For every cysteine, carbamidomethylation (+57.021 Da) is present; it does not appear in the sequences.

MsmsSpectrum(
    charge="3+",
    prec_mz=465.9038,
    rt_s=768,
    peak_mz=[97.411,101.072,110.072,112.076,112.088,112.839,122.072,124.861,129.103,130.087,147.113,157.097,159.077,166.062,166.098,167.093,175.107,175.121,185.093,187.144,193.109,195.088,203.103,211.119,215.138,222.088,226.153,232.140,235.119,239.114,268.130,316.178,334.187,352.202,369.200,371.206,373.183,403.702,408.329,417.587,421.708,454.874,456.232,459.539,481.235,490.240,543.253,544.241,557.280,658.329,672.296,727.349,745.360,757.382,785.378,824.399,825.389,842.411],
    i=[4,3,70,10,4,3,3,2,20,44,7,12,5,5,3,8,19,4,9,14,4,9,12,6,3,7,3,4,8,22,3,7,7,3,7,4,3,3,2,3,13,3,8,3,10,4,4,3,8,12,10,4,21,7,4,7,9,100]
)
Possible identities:
1. TTITHPSTTSHGR (confidence 0.99)
Elemental formula: C57H94N20O21
Monoisotopic mass: 1394.6902 Da
Share of listed intensity explained: 66%
Bond coverage: 10 of 12
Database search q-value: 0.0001
Neutral mass: 1394.690 Da
Stretches of unproven order: I3-T4
Fragment matches:
175.121  y1
232.140  y2
369.200  y3
456.232  y4
557.280  y5
658.329  y6
745.360  y7
373.183  y7²⁺
842.411  y8
421.708  y8²⁺
490.240  y9²⁺
203.103  b2
727.349  y7-H2O
824.399  y8-H2O
825.389  y8-NH3
481.235  y9-H2O²⁺
185.093  b2-H2O
175.107  a2
167.093  HG-CO internal
187.144  TI-CO internal
195.088  HG internal
211.119  TH-CO internal
215.138  TI internal
235.119  HP internal
239.114  TH internal
110.072  imm. H
112.088  imm. R-NH3

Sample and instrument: enzyme=trypsin. Data were collected with HCD fragmentation on Q Exactive.